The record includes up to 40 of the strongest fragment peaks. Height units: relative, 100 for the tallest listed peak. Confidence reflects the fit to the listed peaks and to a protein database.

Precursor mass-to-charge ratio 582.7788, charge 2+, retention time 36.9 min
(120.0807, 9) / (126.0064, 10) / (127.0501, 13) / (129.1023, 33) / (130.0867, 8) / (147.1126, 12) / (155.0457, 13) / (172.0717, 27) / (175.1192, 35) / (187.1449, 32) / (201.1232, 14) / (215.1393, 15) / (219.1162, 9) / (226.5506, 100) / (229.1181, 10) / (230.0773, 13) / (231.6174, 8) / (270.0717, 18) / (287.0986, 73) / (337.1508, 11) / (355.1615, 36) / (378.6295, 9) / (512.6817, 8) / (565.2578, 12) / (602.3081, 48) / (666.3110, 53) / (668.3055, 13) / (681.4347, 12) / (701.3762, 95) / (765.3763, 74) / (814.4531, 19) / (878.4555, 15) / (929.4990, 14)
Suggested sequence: GNDIVC[+57.0215]M[+15.9949]AIR - very strong
Modifications: carbamidomethylation on C6 and oxidation on M7 | Molecular formula: C46H81N15O16S2 | Error: +0.3 ppm | Intensity explained: 52% | Backbone bonds with an ion: 5 of 9 | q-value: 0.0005 | Neutral mass: 1163.543 Da | Stretches of unproven order: G1-N2, C6-I9
Fragment assignments: 155.0457 = b(2)-NH3 | 172.0717 = b(2) | 175.1192 = y(1) | 270.0717 = b(3)-NH3 | 287.0986 = b(3) | 602.3081 = y(5)-CH4SO | 666.3110 = y(5) | 701.3762 = y(6)-CH4SO | 765.3763 = y(6) | 878.4555 = y(7)

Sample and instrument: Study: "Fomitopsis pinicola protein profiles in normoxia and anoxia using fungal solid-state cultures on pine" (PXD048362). Organism of origin: Fomitopsis pinicola. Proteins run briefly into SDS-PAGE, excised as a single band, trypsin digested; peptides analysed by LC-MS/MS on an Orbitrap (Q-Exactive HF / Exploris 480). The peptides result from digestion with trypsin. What were the spectra measured on? Orbitrap Exploris 480.